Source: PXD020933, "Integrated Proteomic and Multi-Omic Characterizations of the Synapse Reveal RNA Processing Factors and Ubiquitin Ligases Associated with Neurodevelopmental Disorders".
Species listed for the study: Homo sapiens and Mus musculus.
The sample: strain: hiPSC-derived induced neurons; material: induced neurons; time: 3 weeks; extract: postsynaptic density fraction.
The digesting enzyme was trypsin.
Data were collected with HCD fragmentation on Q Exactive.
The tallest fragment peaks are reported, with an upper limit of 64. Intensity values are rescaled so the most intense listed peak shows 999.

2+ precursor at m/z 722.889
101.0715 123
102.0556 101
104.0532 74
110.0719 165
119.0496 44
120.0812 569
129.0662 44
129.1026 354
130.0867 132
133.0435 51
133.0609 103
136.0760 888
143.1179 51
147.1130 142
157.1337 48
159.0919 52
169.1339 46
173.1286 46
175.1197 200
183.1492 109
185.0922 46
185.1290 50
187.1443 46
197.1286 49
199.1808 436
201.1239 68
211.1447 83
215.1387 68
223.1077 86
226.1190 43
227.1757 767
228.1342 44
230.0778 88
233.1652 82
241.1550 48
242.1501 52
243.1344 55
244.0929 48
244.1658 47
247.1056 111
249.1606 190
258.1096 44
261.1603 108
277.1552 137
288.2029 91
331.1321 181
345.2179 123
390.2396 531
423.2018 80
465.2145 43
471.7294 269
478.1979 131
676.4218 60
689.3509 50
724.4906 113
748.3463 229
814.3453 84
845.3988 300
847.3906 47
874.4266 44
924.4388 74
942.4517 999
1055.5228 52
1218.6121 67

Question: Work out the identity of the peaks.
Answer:
147.1130 y1 +K
465.2145 y4 +GTC(+57.02)
748.3463 y6 +PW
845.3988 y7 +P
423.2018 y7++
942.4517 y8 +P
471.7294 y8++
227.1757 b2 +LI
390.2396 b3 +Y
129.1026 y1-H2O
130.0867 y1-NH3
924.4388 y8-H2O
199.1808 a2
183.1492 LP-CO internal
211.1447 LP internal
249.1606 IY-CO internal
277.1552 IY internal
133.0435 imm C(cam)
136.0760 imm Y
159.0919 imm W

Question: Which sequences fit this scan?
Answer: LIYLPPPWGTC(+57.02)K
Estimated confidence: secure